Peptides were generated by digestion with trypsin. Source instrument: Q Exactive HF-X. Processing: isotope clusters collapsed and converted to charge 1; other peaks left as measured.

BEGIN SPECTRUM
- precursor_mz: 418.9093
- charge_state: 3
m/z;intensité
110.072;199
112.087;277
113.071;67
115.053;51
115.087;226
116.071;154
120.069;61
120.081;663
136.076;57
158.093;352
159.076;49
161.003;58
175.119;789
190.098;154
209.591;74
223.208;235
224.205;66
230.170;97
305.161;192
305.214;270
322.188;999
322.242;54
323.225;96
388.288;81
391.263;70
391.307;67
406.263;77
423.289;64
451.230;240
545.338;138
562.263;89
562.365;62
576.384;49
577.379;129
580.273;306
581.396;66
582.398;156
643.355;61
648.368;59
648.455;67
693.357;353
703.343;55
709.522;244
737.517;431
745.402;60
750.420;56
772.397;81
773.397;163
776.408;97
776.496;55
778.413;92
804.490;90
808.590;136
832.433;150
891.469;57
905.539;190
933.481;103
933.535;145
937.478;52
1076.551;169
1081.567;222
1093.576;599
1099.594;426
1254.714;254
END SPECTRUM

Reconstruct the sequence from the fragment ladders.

The neutral mass of the precursor (m/z 418.9093, 3+) is 1253.706 Da.

The y series goes from the C-terminus, and its starting value is water plus a proton (19.018):
y1 175.119: +156.101 = R
y2 322.188: +147.069 = F
y3 451.230: +129.042 = E
y4 580.273: +129.043 = E
y5 693.357: +113.084 = L/I
Gap from the last y ion to MH+: 561.36 = a mass that would fit R + T, after taking off the terminal +304.21

Take a proton (1.007) as the start and read the b series from the N-terminus:
b1 406.263: +405.256 = T with the terminal +304.21
b2 562.365: +156.102 = R
b4 804.490: +242.125 = a mass that would fit E + L/I
b5 933.535: +129.045 = E
From: last b ion; to: whole peptide (MH+ - H2O); difference: 303.17 = a mass that would fit F + R

The assignment is [+304.2071]-TRLEEFR, and calculation gives its mass as 1253.705 Da. These steps cannot tell L from I.

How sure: almost certain
Peaks accounted for: [(112.087, "Imm-R-NH3"), (120.081, "Imm-F"), (158.093, "y(1)-NH3+"), (175.119, "y(1)+"), (305.161, "y(2)-NH3+"), (305.214, "tag ion"), (322.188, "y(2)+"), (406.263, "b(1)+"), (451.230, "y(3)+"), (545.338, "b(2)-NH3+"), (562.263, "y(4)-H2O+"), (562.365, "b(2)+"), (580.273, "y(4)+"), (693.357, "y(5)+"), (776.496, "a(4)+"), (804.490, "b(4)+"), (832.433, "y(6)-NH3+"), (905.539, "a(5)+"), (933.535, "b(5)+"), (1254.714, "precursor+")]